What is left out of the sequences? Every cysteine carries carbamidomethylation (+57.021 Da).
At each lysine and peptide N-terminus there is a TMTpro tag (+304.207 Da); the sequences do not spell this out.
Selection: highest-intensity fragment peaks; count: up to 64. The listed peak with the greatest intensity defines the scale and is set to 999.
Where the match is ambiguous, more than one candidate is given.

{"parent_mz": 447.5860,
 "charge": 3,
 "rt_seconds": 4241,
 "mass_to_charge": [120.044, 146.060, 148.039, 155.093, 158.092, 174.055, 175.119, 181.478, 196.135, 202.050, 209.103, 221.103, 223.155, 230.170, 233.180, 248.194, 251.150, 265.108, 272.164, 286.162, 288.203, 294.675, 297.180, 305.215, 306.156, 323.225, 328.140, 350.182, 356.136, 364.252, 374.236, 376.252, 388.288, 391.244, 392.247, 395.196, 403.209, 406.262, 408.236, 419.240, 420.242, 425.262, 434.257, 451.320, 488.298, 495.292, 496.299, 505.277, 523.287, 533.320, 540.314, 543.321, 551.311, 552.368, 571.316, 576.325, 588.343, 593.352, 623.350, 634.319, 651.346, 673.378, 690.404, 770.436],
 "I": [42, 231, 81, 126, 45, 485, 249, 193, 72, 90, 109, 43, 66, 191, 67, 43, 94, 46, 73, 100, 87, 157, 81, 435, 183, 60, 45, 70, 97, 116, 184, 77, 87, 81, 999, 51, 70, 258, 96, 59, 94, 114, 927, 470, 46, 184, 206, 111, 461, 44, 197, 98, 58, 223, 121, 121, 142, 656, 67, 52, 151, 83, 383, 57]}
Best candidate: SMQPPAHLR
Reliability: very high, 99%
Other candidates: none in contention
Modifications: only the fixed ones
Monoisotopic mass: 1339.7355 Da
Mass error: +0.5 ppm
Explained intensity: 46%
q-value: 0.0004
Source protein: LIM zinc-binding domain-containing Nebulette (Nebl, Q9DC07)
Residues: 205-213
Organism: Mus musculus
Neutral mass: 1339.736 Da
Residues the ladder does not order: none
Annotated peaks:
y1-NH3 158.092
y1 175.119
y2 288.203
y5++ 297.180
whole tag 305.215
int. PAH 306.156
a1 364.252
b1 392.247
int. PPAH 403.209
y3-NH3 408.236
int. PAHL 419.240
y3 425.262
a2 495.292
y4 496.299
b2-H2O 505.277
b2 523.287
y5-NH3 576.325
y5 593.352
a3 623.350
b3-NH3 634.319
b3 651.346
y6-NH3 673.378
y6 690.404

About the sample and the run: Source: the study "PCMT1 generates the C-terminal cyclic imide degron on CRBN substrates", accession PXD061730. Organisms in this study: Homo sapiens and Mus musculus. Urea lysis, reduction and alkylation, methanol-chloroform precipitation, Lys-C/trypsin digestion, TMTpro 16-plex labelling, high-pH reverse-phase fractionation into 20 pooled fractions, LC-MS/MS on an Orbitrap Eclipse. Experimental condition: run type: fraction series; material: hippocampus; tmt channels: wild type and Crbn knockout mice (4 each); fraction: 10. Proteolysis: trypsin. Acquisition details: instrument Orbitrap Eclipse, fragmentation HCD.